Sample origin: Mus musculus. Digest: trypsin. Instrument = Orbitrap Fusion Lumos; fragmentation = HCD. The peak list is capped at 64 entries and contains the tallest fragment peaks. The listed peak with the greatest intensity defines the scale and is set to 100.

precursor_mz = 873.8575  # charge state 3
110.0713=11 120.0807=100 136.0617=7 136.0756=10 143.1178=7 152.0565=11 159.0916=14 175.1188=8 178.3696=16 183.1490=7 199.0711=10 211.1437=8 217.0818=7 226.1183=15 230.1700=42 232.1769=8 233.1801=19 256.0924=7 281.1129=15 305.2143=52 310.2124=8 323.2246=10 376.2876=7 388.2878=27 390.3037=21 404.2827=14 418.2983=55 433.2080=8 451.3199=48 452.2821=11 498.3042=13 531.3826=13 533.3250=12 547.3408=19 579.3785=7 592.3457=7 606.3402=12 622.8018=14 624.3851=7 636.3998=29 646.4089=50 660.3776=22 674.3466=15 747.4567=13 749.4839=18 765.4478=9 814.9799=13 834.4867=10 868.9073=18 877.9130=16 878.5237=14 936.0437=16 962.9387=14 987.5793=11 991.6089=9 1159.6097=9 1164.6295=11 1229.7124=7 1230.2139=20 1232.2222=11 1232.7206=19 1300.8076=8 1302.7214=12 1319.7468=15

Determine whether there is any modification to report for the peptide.
Yes, modified as follows: a TMTpro tag on the N-terminus and a TMTpro tag on K18.

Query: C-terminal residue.
Lysine, symbol K.

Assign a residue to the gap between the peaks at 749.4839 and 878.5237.
Difference 129.0398, in line with glutamate (E) (residue mass 129.0426).

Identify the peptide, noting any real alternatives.
[+304.2071]-IIDTSLTRDPLVIELGQK[+304.2071]
Confidence in the match: very high

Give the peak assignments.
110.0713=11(n/a) 120.0807=100(n/a) 136.0617=7(n/a) 136.0756=10(n/a) 143.1178=7(n/a) 152.0565=11(n/a) 159.0916=14(n/a) 175.1188=8(n/a) 178.3696=16(n/a) 183.1490=7(n/a) 199.0711=10(n/a) 211.1437=8(n/a) 217.0818=7(n/a) 226.1183=15(n/a) 230.1700=42(n/a) 232.1769=8(n/a) 233.1801=19(n/a) 256.0924=7(n/a) 281.1129=15(n/a) 305.2143=52(intact tag) 310.2124=8(internal-PLV) 323.2246=10(n/a) 376.2876=7(n/a) 388.2878=27(n/a) 390.3037=21(a1) 404.2827=14(n/a) 418.2983=55(b1) 433.2080=8(n/a) 451.3199=48(y1) 452.2821=11(n/a) 498.3042=13(n/a) 531.3826=13(b2) 533.3250=12(n/a) 547.3408=19(n/a) 579.3785=7(y2) 592.3457=7(n/a) 606.3402=12(n/a) 622.8018=14(n/a) 624.3851=7(n/a) 636.3998=29(y3) 646.4089=50(b3) 660.3776=22(b9 2+) 674.3466=15(n/a) 747.4567=13(b4) 749.4839=18(y4) 765.4478=9(b11 2+) 814.9799=13(b12 2+) 834.4867=10(b5) 868.9073=18(n/a) 877.9130=16(n/a) 878.5237=14(y5) 936.0437=16(b14 2+) 962.9387=14(n/a) 987.5793=11(y15 2+) 991.6089=9(y6) 1159.6097=9(n/a) 1164.6295=11(n/a) 1229.7124=7(n/a) 1230.2139=20(n/a) 1232.2222=11(n/a) 1232.7206=19(n/a) 1300.8076=8(y9) 1302.7214=12(b9-NH3) 1319.7468=15(b9)

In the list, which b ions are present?
b1, b2, b3, b4, b5, b9, b11, b12 and b14.

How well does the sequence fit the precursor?
Referenced to the computed m/z of 873.8574, the error is +0.1 ppm.